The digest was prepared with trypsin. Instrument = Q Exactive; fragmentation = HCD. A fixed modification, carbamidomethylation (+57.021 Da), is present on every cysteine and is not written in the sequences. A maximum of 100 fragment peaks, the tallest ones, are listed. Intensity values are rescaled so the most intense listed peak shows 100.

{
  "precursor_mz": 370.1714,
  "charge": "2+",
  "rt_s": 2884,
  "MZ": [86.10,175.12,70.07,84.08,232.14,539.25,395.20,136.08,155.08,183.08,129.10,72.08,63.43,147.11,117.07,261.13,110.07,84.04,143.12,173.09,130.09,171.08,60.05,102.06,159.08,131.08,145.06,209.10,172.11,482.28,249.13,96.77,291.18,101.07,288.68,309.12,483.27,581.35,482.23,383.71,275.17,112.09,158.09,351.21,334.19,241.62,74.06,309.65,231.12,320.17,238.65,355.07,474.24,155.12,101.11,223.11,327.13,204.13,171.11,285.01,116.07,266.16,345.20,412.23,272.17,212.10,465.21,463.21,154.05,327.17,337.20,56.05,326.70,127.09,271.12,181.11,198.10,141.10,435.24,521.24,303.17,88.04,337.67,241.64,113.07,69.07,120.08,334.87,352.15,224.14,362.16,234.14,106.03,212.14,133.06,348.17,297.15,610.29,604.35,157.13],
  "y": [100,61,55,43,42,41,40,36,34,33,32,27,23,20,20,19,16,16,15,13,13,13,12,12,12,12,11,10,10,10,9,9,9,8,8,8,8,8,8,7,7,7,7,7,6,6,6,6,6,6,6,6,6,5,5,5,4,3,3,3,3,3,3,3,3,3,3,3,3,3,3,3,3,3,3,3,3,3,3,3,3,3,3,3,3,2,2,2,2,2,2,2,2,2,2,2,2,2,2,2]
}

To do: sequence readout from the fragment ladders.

The neutral mass is 738.328 Da for the 2+ precursor at m/z 370.1714.

y ladder as read from the C-terminus, with water plus a proton (19.018) as the base:
y1 175.12: +156.10 = R
y2 232.14: +57.02 = G
y3 395.20: +163.06 = Y
y4 482.23: +87.03 = S
y5 539.25: +57.02 = G
y6 610.29: +71.04 = A
The whole peptide (MH+) lies 129.05 above the last y ion, matching E

The matched peptide reads EAGSYGR and has a calculated mass of 738.330 Da.

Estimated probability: 99%
Ion assignments:
y1 175.12
y2 232.14
y3 395.20
y4 482.23
y4^2 241.62
y5 539.25
y6 610.29
y1-NH3 158.09
y4-NH3 465.21
y5-H2O 521.24
y5-H2O^2 261.13
b2-H2O 183.08
b4-H2O 327.13
a1 102.06
a2 173.09
Imm-S 60.05
Imm-E-H2O 84.04
Imm-R-NH3 112.09
Imm-Y 136.08